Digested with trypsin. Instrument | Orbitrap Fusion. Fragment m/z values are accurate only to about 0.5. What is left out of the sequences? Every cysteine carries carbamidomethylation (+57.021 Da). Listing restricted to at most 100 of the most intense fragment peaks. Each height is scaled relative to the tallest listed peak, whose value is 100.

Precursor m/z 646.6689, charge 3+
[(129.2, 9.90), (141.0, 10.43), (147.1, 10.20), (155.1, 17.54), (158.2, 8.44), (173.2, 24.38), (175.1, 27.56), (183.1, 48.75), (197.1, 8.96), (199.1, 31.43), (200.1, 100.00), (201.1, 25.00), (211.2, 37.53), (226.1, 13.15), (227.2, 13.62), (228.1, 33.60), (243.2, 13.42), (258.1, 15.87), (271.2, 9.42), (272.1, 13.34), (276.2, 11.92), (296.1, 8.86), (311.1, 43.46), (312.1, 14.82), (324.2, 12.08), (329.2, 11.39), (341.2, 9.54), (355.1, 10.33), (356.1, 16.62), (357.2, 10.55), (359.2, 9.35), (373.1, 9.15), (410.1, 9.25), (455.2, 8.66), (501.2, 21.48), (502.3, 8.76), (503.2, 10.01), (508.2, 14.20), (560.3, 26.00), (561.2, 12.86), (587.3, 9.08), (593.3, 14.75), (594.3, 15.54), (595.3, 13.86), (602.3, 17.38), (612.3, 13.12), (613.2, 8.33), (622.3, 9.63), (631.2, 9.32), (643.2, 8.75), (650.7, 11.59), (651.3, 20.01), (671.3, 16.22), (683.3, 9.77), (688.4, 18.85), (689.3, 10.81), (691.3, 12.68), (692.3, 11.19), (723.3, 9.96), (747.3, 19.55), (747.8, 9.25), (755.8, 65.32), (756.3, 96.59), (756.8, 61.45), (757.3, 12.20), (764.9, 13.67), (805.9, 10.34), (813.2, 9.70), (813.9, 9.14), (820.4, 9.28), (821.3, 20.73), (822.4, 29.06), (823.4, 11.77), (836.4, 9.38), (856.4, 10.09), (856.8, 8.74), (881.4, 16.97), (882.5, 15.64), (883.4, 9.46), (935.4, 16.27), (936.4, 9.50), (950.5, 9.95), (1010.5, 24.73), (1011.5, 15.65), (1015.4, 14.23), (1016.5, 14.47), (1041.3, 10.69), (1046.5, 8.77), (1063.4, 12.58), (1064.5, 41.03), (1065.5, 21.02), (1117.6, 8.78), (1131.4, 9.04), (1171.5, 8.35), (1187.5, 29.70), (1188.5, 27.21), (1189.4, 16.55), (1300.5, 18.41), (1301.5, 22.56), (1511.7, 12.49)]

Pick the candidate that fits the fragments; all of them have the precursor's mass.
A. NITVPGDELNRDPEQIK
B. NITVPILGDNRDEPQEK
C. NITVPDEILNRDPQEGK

B (NITVPILGDNRDEPQEK).

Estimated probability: 0.95
Peak assignments: a2 (200.1), y13++ (756.3), b3-H2O (311.1), b2-NH3 (211.2), b2 (228.1), y10 (1187.5), y10 M+1 (1188.5), y4 (501.2), y11 (1300.5), y2-H2O (258.1), y10++ (594.3), y8 (1015.4), y8++ or b5-NH3 (508.2), y5-H2O (612.3), y2 (276.2), y11++ (650.7), b3 (329.2), y1 (147.1), b4-H2O (410.1), y4 M+1 (502.3)